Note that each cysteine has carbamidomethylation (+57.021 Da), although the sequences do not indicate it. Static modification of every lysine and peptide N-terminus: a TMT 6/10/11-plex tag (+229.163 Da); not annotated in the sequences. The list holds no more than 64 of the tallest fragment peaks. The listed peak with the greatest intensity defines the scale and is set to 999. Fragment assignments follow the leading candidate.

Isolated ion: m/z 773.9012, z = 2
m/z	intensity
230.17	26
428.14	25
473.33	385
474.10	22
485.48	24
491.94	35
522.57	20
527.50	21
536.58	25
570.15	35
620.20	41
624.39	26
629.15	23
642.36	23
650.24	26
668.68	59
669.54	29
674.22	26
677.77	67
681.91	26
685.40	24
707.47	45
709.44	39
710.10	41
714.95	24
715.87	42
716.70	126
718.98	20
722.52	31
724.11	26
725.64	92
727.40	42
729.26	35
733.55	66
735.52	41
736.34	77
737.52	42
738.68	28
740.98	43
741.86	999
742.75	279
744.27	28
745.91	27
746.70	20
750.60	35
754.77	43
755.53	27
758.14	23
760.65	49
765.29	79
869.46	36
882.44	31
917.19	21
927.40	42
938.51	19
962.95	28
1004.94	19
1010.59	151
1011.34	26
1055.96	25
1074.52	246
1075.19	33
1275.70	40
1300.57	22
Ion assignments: y2 +PK (473.33), y4 +QD (716.70), y6 +PN (927.40), b3 +M(ox)DQ (620.20), b7 (1074.52)
First choice: M(ox)DQPNQDPK
Reliability: probable, 95%
Could also be: none close
Mods: oxidation on M1
Monoisotopic mass: 1545.7863 Da
Precursor error: +1.0 ppm
Neutral mass: 1545.788 Da

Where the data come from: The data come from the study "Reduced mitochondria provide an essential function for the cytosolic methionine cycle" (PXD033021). The material is from Paratrimastix pyriformis. Sample conditions: material: cells; tmt channels: differential centrifugation subcellular fractions (LOPIT). enzyme=trypsin. Instrument used: Orbitrap Fusion. Fragmentation used: CID. Fragment masses are of low resolution, good to about 0.5 m/z.